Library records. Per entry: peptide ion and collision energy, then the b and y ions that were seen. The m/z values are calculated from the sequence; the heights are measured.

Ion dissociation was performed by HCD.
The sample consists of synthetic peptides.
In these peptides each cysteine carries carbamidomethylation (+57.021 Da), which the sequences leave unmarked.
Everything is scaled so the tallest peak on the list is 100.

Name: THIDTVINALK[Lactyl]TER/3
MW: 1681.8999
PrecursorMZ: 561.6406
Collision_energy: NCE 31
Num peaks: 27
175.119 57 y1
239.114 28 b2
303.166 13 y4(2+)
304.162 8 y2
352.198 14 b3
359.708 12 y5(2+)
390.716 5 b7(2+)
395.227 9 y6(2+)
405.209 62 y3
447.738 3 b8(2+)
452.248 1 y7(2+)
467.225 9 b4
483.256 6 b9(2+)
539.798 3 b10(2+)
568.273 25 b5
605.325 100 y4
639.856 3 b11(2+)
666.362 2 y11(2+)
667.341 68 b6
718.409 58 y5
780.425 27 b7
789.446 41 y6
894.468 10 b8
903.489 56 y7
965.505 12 b9
1016.573 6 y8
1078.589 2 b10

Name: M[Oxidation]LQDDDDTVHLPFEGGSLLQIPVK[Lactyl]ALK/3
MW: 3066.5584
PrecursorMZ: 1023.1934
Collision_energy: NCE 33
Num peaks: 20
147.113 11 y1
260.197 9 y2
261.127 15 b2
331.234 9 y3
389.185 16 b3
504.212 3 b4
531.350 13 y4
593.738 5 b10(2+)
727.471 100 y6
836.862 3 b14(2+)
840.555 26 y7
968.614 19 y8
1010.086 4 y18(2+)
1050.483 13 b19(2+)
1081.698 24 y9
1186.468 5 b10
1194.782 4 y10
1299.552 11 b11
1395.857 8 y13
1769.021 15 y16

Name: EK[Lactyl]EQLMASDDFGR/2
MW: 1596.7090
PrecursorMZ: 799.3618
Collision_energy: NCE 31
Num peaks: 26
175.119 15 y1
232.140 13 y2
330.166 38 b2
379.209 42 y3
384.170 1 y7(2+)
449.690 1 y8(2+)
459.209 21 b3
494.236 26 y4
495.234 4 b8(2+)
506.232 1 y9(2+)
570.261 7 y10(2+)
587.267 6 b4
609.263 11 y5
610.261 2 b10(2+)
696.295 44 y6
700.351 8 b5
734.840 1 y12(2+)
767.332 90 y7
831.392 2 b6
898.372 100 y8
902.429 1 b7
989.461 1 b8
1011.456 45 y9
1139.515 27 y10
1219.515 1 b10
1268.558 41 y11